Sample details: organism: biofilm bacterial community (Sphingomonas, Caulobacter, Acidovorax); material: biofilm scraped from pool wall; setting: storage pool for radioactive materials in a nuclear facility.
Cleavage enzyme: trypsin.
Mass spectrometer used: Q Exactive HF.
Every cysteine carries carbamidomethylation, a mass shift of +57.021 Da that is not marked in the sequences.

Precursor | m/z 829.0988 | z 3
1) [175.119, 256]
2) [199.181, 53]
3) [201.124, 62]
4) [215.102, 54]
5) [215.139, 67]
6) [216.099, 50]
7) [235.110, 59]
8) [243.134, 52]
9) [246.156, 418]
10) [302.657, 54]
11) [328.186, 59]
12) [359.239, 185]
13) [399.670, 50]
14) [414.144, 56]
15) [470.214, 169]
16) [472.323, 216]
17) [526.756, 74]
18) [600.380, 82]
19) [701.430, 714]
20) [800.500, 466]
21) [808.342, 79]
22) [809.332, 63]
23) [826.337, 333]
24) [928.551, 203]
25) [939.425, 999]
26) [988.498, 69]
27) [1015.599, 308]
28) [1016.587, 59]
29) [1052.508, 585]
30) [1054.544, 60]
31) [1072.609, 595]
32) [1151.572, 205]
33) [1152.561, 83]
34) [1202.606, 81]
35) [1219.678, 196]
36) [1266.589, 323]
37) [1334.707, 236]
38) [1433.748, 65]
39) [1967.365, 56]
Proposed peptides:
1) M[Oxidation]EHPDSILIVDFGSQVTQLIAR (0.99)
Bond coverage: 16 of 21 | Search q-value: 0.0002 | Measured neutral mass: 2484.275 Da
Peak labels:
ion	m/z
y1+	175.119
internal-SI	201.124
internal-VD	215.102
internal-SQ	216.099
y2+	246.156
internal-IVD	328.186
y3+	359.239
b3+	414.144
b8++	470.214
y4+	472.323
b9++	526.756
y5+	600.380
y6+	701.430
y7+	800.500
b7+	826.337
y8+	928.551
b8+	939.425
y9+	1015.599
b9+	1052.508
y10+	1072.609
b10+	1151.572
b11-CH4SO+	1202.606
y11+	1219.678
b11+	1266.589
y12+	1334.707